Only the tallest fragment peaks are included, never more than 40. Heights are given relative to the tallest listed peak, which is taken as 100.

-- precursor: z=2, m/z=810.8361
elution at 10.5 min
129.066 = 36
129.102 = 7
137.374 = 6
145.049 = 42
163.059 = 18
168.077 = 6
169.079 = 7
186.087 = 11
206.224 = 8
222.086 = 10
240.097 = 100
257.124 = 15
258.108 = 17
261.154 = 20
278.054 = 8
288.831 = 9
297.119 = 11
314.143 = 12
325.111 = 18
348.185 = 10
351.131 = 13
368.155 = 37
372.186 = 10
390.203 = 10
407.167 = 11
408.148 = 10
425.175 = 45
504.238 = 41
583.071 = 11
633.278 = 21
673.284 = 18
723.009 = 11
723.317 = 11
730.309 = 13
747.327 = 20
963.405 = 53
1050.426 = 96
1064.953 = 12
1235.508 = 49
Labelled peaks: [(261.154, "y2 +NK"), (390.203, "y3 +E"), (504.238, "y4 +N"), (633.278, "y5 +E"), (747.327, "y6 +N"), (963.405, "y8 +SE"), (1050.426, "y9 +S"), (1235.508, "y11 +GQ"), (258.108, "b2 +EQ"), (129.102, "y1-H2O"), (372.186, "y3-H2O"), (730.309, "y6-NH3"), (673.284, "y12-H2O++"), (240.097, "b2-H2O"), (368.155, "b3-H2O"), (425.175, "b4-H2O"), (186.087, "internal-QG"), (257.124, "internal-QQ"), (314.143, "internal-QQG")]
Possible peptides:
1. EQQGQSSENENENK | 99%
Modified residues: none
Elemental formula: C61H97N21O31
Precursor error: -5.1 ppm
Intensity explained: 69%
Protein: tRNA (guanine-N(7)-)-methyltransferase non-catalytic subunit TRM82 (TRM82, Q03774)
Position in protein: 61-74
Measured neutral mass: 1619.658 Da
Order not shown by the fragments: E1-Q2, G4-Q5, S7-E8, N13-K14

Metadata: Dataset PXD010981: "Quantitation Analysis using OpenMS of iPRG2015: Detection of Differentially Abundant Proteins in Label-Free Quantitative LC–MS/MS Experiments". Origin (species): Saccharomyces cerevisiae. Benchmark study testing how statistical analysis affects the detection of differentially abundant proteins in label-free LC-MS/MS. Four samples with a constant yeast tryptic digest background were spiked with six proteins at different known amounts, and each sample was analysed in three acquisitions. This project holds the OpenMS analysis exported to mzTab. Protease for the digest: trypsin. Instrument used: Q Exactive. Fragmentation used: HCD.